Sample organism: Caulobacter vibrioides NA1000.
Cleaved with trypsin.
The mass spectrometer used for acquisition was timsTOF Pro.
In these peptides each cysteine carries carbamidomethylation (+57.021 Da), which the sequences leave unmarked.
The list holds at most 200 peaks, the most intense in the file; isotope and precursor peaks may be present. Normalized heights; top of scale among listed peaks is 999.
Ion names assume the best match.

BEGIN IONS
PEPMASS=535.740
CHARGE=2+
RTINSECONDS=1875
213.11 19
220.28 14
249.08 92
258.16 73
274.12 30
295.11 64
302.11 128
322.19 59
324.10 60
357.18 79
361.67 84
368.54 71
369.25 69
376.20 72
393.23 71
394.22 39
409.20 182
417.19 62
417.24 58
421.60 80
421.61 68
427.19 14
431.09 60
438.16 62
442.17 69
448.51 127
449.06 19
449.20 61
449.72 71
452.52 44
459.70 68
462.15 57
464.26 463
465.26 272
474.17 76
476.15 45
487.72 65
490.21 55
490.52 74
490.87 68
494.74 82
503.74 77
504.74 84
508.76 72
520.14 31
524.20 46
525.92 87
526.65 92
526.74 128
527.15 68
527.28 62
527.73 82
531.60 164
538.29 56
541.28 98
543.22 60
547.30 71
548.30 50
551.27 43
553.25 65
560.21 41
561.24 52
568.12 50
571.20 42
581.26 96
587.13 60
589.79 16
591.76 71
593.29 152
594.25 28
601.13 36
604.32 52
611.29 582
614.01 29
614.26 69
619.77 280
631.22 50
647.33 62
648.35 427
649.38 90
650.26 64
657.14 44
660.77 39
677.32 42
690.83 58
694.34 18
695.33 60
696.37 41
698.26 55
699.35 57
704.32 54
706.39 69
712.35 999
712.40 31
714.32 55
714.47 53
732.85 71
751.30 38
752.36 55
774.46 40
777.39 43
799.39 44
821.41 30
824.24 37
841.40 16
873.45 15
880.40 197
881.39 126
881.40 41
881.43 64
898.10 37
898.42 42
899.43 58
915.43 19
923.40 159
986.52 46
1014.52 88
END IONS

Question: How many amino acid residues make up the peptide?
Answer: The peptide has 9 residues.

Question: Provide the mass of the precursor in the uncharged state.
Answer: 1069.465 Da. Working: subtract the proton mass 1.00728 from the m/z, then multiply by 2.

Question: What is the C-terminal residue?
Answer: Arginine, i.e. R.

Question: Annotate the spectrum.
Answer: 712.35 (y6), 611.29 (y5), 464.26 (y4), 648.35 (y6-CH4SO), 465.26 (y4 M+1), 526.74 (precursor-H2O^2), 503.74 (precursor-CH4SO^2), 376.20 (y3-NH3), 393.23 (y3), 449.72 (y7^2), 547.30 (y5-CH4SO), 442.17 (b4-H2O), 614.26 (b6-CH4SO), 543.22 (b5-CH4SO), 322.19 (y2), 548.30 (y5-CH4SO M+1), 898.42 (y7), 694.34 (y6-H2O)

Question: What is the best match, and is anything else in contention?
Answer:
  GDWTM[+15.9949]AAFR (confidence 0.99)

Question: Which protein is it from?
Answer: GMP synthase [glutamine-hydrolyzing] (guaA, B8GVI7), residues 201 to 209.

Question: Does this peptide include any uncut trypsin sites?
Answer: No site was missed.

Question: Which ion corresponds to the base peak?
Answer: The signal at m/z 712.35 corresponds to y6, namely the last 6 residues (TMAAFR), charge 1+.